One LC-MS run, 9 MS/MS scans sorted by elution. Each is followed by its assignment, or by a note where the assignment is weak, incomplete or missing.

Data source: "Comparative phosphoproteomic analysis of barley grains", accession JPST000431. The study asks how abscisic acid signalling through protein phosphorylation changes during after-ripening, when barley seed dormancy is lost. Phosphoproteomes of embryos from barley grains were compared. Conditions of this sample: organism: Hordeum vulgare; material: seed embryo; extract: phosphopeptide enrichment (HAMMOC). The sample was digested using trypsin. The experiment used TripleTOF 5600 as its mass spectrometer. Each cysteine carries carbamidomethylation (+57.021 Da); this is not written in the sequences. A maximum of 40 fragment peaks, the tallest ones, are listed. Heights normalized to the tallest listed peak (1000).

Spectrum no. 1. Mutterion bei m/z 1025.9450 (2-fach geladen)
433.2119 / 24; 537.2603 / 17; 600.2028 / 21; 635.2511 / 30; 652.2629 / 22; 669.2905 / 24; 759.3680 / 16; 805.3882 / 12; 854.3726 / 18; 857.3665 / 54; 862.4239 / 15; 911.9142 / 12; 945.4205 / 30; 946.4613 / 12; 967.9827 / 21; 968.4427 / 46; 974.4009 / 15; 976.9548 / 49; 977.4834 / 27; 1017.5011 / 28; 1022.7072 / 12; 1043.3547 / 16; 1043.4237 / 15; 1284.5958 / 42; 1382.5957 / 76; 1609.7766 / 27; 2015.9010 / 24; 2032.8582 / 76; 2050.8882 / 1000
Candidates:
  QTNPNNPLEGEGSLS[Phospho]GNSR (60%)
  QTNPNNPLEGEGS[Phospho]LSGNSR (20%)
  QTNPNNPLEGEGSLSGNS[Phospho]R (10%)
Positional isomers that this scan does not fully resolve.
Peaks accounted for (best match):
y4: 433.2119
y5: 600.2028
y8: 857.3665
y10: 1043.4237
y13: 1382.5957
y16^2+: 854.3726
b6: 669.2905
y8-H3PO4: 759.3680
y10-H3PO4: 945.4205
y13-H3PO4: 1284.5958
y16-H3PO4: 1609.7766
y16-H3PO4^2+: 805.3882
b6-NH3: 652.2629
p-H3PO4^2+: 976.9548
p: 2050.8882

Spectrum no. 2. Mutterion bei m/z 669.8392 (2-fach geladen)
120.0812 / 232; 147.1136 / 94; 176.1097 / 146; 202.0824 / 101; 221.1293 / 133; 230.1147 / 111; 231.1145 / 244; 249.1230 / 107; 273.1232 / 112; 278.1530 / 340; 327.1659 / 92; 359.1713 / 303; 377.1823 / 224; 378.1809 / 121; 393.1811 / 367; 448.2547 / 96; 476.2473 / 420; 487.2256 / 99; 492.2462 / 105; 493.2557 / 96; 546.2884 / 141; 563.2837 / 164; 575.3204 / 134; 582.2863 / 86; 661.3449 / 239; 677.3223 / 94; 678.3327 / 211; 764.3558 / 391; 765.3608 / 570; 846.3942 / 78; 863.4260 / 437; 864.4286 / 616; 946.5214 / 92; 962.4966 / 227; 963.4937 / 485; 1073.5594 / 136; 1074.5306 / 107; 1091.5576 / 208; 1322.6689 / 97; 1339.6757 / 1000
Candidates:
  KAFESNAVDVMK (99%)
Mods: none
Share of listed intensity explained: 23%
Peaks accounted for:
y1: 147.1136
y2: 278.1530
y4: 492.2462
y8: 863.4260
b4: 476.2473
b5: 563.2837
b6: 677.3223
y8-NH3: 846.3942
a4: 448.2547
imm(F): 120.0812

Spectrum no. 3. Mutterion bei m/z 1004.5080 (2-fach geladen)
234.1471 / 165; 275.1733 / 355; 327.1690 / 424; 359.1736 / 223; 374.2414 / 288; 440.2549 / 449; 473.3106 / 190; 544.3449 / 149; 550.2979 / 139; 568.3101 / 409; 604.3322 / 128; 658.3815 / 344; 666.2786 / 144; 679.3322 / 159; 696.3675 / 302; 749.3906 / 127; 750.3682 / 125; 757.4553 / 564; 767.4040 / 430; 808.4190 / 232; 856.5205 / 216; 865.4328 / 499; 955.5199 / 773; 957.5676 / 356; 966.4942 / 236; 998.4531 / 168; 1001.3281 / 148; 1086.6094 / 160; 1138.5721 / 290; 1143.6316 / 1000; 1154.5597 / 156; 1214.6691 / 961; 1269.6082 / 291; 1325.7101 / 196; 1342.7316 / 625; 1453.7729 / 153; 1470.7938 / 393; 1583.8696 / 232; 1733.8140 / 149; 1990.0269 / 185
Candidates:
  T[Phospho]GSVLQQAGETVVNAVVGAK (55%)
  TGS[Phospho]VLQQAGETVVNAVVGAK (40%)
Positional isomers that this scan does not fully resolve.
Peaks accounted for (best match):
y3: 275.1733
y4: 374.2414
y5: 473.3106
y6: 544.3449
y7: 658.3815
y8: 757.4553
y9: 856.5205
y10: 957.5676
y11: 1086.6094
y12: 1143.6316
y13: 1214.6691
y14: 1342.7316
y15: 1470.7938
y16: 1583.8696
b6: 666.2786
b17: 1733.8140
y14-NH3: 1325.7101
y15-NH3: 1453.7729
b4-H3PO4: 327.1690
b5-H3PO4: 440.2549
b6-H3PO4: 568.3101
b7-H3PO4: 696.3675
b8-H3PO4: 767.4040
p-H3PO4^2+: 955.5199

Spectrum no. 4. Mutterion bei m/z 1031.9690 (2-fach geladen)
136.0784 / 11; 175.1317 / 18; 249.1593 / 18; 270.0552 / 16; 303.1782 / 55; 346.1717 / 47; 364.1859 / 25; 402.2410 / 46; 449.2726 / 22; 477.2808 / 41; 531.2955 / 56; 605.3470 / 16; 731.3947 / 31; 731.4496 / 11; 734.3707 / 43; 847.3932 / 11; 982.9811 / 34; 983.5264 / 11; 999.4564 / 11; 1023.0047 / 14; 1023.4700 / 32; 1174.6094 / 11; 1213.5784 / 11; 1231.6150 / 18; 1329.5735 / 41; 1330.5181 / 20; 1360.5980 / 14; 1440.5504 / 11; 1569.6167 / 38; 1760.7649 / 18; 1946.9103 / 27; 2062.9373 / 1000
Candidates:
  VTYIQEGGSETS[Phospho]SLEVQR (45%)
  VTYIQEGGSET[Phospho]SSLEVQR (30%)
  VTYIQEGGSETSS[Phospho]LEVQR (10%)
  something unlisted (15%)
Positional isomers that this scan does not fully resolve.
Peaks accounted for (best match):
y2: 303.1782
y3: 402.2410
y4: 531.2955
y6: 731.3947
y8: 999.4564
y12: 1329.5735
b3: 364.1859
b6: 734.3707
b16: 1760.7649
y12-H3PO4: 1231.6150
y14-NH3: 1569.6167
b3-H2O: 346.1717
p-H3PO4^2+: 982.9811
p-NH3^2+: 1023.4700
p: 2062.9373
imm(Y): 136.0784

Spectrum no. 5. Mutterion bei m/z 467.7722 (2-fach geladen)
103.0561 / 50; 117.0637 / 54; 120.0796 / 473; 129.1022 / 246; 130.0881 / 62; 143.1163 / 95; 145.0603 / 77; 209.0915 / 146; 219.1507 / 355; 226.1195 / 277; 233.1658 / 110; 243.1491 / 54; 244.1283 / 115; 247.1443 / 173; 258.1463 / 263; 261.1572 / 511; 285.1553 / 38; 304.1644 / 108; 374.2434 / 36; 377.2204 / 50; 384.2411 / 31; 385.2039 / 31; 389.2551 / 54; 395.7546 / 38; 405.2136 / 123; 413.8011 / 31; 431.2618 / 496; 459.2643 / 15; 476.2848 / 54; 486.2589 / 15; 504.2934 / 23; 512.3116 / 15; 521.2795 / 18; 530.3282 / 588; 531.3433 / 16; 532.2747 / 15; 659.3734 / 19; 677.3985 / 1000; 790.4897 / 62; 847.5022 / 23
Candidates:
  SGLFVGINK (99%)
Mods: none
Share of listed intensity explained: 82%
Peaks accounted for:
y2: 261.1572
y3: 374.2434
y4: 431.2618
y5: 530.3282
y6: 677.3985
y7: 790.4897
y8: 847.5022
b2: 145.0603
b3: 258.1463
b4: 405.2136
y1-H2O: 129.1022
y1-NH3: 130.0881
y2-NH3: 244.1283
a2: 117.0637
a4: 377.2204
p-NH3^2+: 459.2643
internal-FV-CO: 219.1507
internal-FV: 247.1443
internal-GIN: 285.1553
internal-FVG: 304.1644
imm(F): 120.0796

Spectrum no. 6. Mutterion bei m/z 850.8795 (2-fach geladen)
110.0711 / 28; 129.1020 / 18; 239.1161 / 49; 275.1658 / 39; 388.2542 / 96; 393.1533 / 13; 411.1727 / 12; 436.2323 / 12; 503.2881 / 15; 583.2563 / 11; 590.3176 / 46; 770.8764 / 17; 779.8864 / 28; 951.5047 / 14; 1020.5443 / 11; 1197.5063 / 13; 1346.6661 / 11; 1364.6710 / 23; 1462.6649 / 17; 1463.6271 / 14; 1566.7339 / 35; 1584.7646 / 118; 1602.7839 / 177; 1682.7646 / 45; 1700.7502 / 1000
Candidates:
  HTGDATS[Phospho]FTISDLGAK (60%)
  HTGDATSFT[Phospho]ISDLGAK (25%)
  something unlisted (15%)
Positional isomers that this scan does not fully resolve.
Peaks accounted for (best match):
y4: 388.2542
y5: 503.2881
y6: 590.3176
y9: 951.5047
y14: 1462.6649
b2: 239.1161
b4: 411.1727
b6: 583.2563
y1-H2O: 129.1020
y10-H3PO4: 1020.5443
y14-H3PO4: 1364.6710
b4-H2O: 393.1533
imm(H): 110.0711

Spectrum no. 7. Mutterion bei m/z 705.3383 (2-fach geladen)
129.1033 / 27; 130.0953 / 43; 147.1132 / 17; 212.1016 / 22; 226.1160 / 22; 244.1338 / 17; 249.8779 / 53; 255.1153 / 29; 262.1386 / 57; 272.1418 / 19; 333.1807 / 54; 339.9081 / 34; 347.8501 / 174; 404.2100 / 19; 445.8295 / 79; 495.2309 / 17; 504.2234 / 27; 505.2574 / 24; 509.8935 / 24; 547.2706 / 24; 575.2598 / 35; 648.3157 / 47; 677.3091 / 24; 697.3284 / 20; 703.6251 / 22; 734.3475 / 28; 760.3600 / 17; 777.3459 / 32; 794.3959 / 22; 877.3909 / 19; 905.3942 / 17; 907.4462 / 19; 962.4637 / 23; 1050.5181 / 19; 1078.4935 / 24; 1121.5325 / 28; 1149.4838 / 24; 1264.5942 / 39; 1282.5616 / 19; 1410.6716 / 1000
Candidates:
  DRTMATTQTAADK (90%)
Mods: none
Share of listed intensity explained: 16%
Peaks accounted for:
y1: 147.1132
y2: 262.1386
y3: 333.1807
y4: 404.2100
y5: 505.2574
b4: 504.2234
b5: 575.2598
b7: 777.3459
y1-H2O: 129.1033
y2-H2O: 244.1338
y11-NH3: 1121.5325
b9-NH3^2+: 495.2309

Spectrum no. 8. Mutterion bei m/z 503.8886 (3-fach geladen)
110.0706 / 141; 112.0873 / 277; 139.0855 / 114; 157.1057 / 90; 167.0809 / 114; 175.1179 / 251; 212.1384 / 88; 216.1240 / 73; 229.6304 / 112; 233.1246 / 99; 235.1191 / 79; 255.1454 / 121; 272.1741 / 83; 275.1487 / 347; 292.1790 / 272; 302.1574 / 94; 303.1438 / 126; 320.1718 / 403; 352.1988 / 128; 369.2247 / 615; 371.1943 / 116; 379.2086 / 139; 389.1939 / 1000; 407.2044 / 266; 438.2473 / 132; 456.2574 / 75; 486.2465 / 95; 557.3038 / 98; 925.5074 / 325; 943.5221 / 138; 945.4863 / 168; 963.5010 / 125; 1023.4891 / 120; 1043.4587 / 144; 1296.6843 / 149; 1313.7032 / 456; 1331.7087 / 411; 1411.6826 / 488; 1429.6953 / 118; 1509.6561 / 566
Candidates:
  RYS[Phospho]PPHRS[Phospho]PPR (99%)
Mods: phosphorylation on S3 and phosphorylation on S8
Share of listed intensity explained: 56%
Peaks accounted for:
y1: 175.1179
y2: 272.1741
y3: 369.2247
y8: 1023.4891
b2: 320.1718
y2-NH3: 255.1454
y3-NH3: 352.1988
y4-H3PO4: 438.2473
y8-H3PO4: 925.5074
b2-NH3: 303.1438
b3-H3PO4: 389.1939
b4-H3PO4: 486.2465
b8-H3PO4: 1043.4587
a2: 292.1790
p: 1509.6561
internal-PH: 235.1191
imm(H): 110.0706
imm(R-NH3): 112.0873

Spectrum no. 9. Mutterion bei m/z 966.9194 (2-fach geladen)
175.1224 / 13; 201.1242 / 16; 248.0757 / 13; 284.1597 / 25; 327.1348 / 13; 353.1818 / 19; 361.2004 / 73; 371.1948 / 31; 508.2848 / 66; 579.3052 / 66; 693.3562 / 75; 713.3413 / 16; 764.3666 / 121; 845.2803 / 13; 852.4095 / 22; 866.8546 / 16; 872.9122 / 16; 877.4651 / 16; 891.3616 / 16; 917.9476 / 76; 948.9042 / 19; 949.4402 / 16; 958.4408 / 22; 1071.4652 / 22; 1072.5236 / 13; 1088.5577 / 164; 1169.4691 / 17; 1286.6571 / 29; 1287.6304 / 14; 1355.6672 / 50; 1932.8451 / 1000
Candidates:
  LSTS[Phospho]CSEPNIANAFWR (35%)
  LSTSCS[Phospho]EPNIANAFWR (30%)
  LST[Phospho]SCSEPNIANAFWR (30%)
Positional isomers that this scan does not fully resolve.
Peaks accounted for (best match):
y1: 175.1224
y2: 361.2004
y4: 579.3052
y5: 693.3562
y7: 877.4651
y9: 1088.5577
y14^2+: 866.8546
b2: 201.1242
b7: 845.2803
b10: 1169.4691
y11-H2O: 1286.6571
y11-NH3: 1287.6304
b3-H2O: 284.1597
b4-H3PO4: 371.1948
b10-H3PO4: 1071.4652
p-H3PO4^2+: 917.9476
p: 1932.8451